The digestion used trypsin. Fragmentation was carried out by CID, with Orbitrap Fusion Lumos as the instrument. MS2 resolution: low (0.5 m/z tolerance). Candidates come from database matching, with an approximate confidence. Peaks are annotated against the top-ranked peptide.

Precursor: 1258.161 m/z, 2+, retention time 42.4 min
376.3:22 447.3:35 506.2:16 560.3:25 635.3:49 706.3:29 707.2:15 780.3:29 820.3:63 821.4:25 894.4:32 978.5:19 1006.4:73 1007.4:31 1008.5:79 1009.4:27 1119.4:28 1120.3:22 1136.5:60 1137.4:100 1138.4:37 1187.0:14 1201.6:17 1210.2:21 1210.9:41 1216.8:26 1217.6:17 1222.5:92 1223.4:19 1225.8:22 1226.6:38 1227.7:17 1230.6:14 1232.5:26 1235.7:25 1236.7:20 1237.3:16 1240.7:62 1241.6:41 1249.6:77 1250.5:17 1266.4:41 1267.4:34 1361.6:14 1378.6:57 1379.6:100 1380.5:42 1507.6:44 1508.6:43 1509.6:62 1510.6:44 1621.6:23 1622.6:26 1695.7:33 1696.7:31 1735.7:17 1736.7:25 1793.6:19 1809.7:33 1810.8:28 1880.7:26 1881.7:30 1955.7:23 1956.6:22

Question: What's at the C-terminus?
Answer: K, lysine.

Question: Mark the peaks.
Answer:
376.3,y1
447.3,y2
506.2,b2
560.3,y3
635.3,b3
706.3,b4
707.2,b4 iso1
780.3,y5
820.3,b5
821.4,b5 iso1
894.4,y6
978.5,a6
1006.4,b6
1007.4,b6 iso1
1008.5,y7
1009.4,y7 iso1
1119.4,b7-H2O or y8-NH3
1136.5,y8
1137.4,b7
1138.4,b7 iso1
1232.5,y9-NH3
1249.6,y9
1250.5,y9 iso1
1266.4,b8
1267.4,b8 iso1
1361.6,b9-H2O or y10-NH3
1378.6,y10
1379.6,b9
1380.5,b9 iso1
1507.6,b10
1508.6,b10 iso1
1509.6,y11
1510.6,y11 iso1
1621.6,b11
1622.6,b11 iso1
1695.7,y12
1696.7,y12 iso1
1735.7,b12
1809.7,y13
1810.8,y13 iso1
1880.7,y14
1881.7,y14 iso1
1955.7,b14
1956.6,b14 iso1

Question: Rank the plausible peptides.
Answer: (tmt)-LYEANWMELQNNGYIAK(tmt) (prob. 99%)